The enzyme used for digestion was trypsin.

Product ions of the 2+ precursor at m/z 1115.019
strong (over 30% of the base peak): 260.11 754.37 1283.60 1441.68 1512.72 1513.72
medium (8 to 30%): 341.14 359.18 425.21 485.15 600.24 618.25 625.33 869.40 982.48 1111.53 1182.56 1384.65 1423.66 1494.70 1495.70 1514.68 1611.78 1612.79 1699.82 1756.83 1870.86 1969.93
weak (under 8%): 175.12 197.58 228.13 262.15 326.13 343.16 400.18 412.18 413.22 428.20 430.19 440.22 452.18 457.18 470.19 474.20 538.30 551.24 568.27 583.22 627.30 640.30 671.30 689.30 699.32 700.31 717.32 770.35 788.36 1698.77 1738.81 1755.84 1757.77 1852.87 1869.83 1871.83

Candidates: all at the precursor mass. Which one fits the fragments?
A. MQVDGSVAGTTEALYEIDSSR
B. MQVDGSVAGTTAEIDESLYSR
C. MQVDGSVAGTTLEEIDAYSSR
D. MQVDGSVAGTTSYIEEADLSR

The answer is B. Counting the matched b and y ions gives 19 for A, 24 for B, 17 for C and 17 for D.

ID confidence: very strong, 99%
Peak assignments:
175.12 → y1
262.15 → y2
425.21 → y3
538.30 → y4
625.33 → y5
754.37 → y6
869.40 → y7
982.48 → y8
1111.53 → y9
1182.56 → y10
1283.60 → y11
1384.65 → y12
1441.68 → y13
1512.72 → y14
1611.78 → y15
1755.84 → y17
1870.86 → y18
1969.93 → y19
260.11 → b2
359.18 → b3
474.20 → b4
618.25 → b6
717.32 → b7
788.36 → b8
1423.66 → y13-H2O
1494.70 → y14-H2O
1495.70 → y14-NH3
1738.81 → y17-NH3
1852.87 → y18-H2O
457.18 → b4-NH3
600.24 → b6-H2O
699.32 → b7-H2O
770.35 → b8-H2O
228.13 → int(QV)
343.16 → int(QVD)
400.18 → int(QVDG)
1612.79 → y15 isotope